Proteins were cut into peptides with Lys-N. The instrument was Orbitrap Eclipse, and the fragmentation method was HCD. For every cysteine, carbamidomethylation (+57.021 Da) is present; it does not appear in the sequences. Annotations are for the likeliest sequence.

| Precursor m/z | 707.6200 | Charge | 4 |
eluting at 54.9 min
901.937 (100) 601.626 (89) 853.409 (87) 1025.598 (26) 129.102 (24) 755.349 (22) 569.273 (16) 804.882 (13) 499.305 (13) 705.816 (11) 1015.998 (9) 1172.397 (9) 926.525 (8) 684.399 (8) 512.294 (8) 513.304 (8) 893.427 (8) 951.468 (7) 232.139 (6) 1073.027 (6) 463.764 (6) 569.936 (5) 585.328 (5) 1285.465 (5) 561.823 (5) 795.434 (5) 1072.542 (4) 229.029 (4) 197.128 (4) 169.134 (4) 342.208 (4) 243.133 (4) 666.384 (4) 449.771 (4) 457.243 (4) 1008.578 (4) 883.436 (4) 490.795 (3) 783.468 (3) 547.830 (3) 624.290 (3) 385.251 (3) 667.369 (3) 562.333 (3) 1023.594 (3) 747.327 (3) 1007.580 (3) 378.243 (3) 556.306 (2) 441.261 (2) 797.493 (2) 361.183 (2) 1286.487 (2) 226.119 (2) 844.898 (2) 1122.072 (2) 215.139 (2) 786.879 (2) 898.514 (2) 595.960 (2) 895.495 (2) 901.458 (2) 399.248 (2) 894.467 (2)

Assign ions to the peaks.
901.937: y15²⁺
601.626: y15³⁺
853.409: y14²⁺
1025.598: b9
755.349: y12²⁺
569.273: y14³⁺
804.882: y13²⁺
705.816: y11²⁺
1015.998: y17²⁺
926.525: b8
684.399: b6
513.304: b9²⁺
893.427: y15-NH3²⁺
951.468: y16²⁺
232.139: y2
463.764: b8²⁺
585.328: b5
561.823: b10²⁺
1072.542: y18²⁺
197.128: internal VP
169.134: internal VP-CO
342.208: b3
243.133: internal LE
666.384: b6-H2O
457.243: b4
1008.578: b9-NH3
624.290: y10²⁺
667.369: b6-NH3
747.327: y6
1007.580: b9-H2O
797.493: b7
361.183: y3
226.119: b2-NH3
844.898: y14-NH3²⁺
1122.072: y19²⁺
215.139: internal LE-CO
399.248: b7²⁺

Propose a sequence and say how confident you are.
- KNVDKVLEVPPVVYSRQEQEEEGR [0.99]